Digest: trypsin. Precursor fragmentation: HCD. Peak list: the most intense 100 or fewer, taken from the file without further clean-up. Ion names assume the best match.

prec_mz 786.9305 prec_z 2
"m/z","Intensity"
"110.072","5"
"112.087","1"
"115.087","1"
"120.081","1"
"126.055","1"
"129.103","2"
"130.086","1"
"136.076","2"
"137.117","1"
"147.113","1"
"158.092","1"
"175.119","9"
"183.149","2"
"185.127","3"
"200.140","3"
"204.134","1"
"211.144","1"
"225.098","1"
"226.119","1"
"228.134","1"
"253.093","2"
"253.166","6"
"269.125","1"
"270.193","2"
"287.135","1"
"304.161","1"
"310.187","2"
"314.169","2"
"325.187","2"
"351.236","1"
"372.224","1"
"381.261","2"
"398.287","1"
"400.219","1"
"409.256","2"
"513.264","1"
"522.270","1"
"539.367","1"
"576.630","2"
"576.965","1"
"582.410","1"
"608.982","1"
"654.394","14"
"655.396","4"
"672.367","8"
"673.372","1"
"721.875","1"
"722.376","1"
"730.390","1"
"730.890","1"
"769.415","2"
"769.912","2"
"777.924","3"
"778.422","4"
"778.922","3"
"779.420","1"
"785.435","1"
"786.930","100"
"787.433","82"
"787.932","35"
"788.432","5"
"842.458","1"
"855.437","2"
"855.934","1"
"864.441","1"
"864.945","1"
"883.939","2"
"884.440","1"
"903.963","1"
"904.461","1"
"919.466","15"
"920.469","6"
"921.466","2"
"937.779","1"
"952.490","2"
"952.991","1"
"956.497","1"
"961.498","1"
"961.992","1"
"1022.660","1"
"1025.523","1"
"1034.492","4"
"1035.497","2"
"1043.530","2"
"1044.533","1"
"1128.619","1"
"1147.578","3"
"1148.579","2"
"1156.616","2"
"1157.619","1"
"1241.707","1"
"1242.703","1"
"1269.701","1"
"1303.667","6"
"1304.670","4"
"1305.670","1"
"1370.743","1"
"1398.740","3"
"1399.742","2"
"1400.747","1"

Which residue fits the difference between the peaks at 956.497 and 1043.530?
A gap of 87.033 fits serine (S), residue mass 87.032.

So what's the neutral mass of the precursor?
(m/z − 1.00728) × 2 = 1571.846 Da.

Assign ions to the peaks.
y1+ +R 175.119 | y2+ +E 304.161 | y8+ 919.466 | y9+ +D 1034.492 | y10+ +I 1147.578 | y12+ +GV 1303.667 | y13++ +R 730.390 | b2+ +IR 270.193 | b5+ +GVI 539.367 | b6+ +D 654.394 | b8+ +MG 842.458 | b9+ +N 956.497 | b10+ +S 1043.530 | b10++ 522.270 | b11+ +L 1156.616 | b12+ +I 1269.701 | b13+ +E 1398.740 | y1-NH3+ 158.092 | y2-NH3+ 287.135 | y3-NH3+ 400.219 | y13-NH3++ 721.875 | b2-NH3+ 253.166 | b3-NH3+ 310.187 | b4-NH3+ 409.256 | b10-H2O+ 1025.523 | b10-H2O++ 513.264 | a11+ 1128.619 | a12+ 1241.707 | a13+ 1370.743 | parent-H2O++ 777.924 | parent-NH3++ 778.422 | parent++ 786.930 | R-NH3 immonium 112.087 | b6+ 13C 655.396 | y13-NH3++ 13C 722.376 | y13++ 13C 730.890 | parent-NH3++ 13C 778.922 | parent-NH3++ 13C2 779.420 | parent++ 13C 787.433 | parent++ 13C2 787.932 | parent++ 13C3 788.432 | y8+ 13C 920.469 | y8+ 13C2 921.466 | y9+ 13C 1035.497 | b10+ 13C 1044.533 | y10+ 13C 1148.579 | b11+ 13C 1157.619 | a12+ 13C 1242.703 | y12+ 13C 1304.670 | y12+ 13C2 1305.670 | b13+ 13C 1399.742 | b13+ 13C2 1400.747

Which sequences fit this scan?
IRGVIDMGNSLIER (0.99)

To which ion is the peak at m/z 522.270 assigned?
The ion b10++ accounts for m/z 522.270: the first 10 residues (IRGVIDMGNS), charge 2+.

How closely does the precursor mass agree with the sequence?
theoretical_mz=786.9300; error=+0.7 ppm.

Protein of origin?
Spectrin alpha chain, non-erythrocytic 1 (SPTAN1, Q13813), residues 1606 to 1619.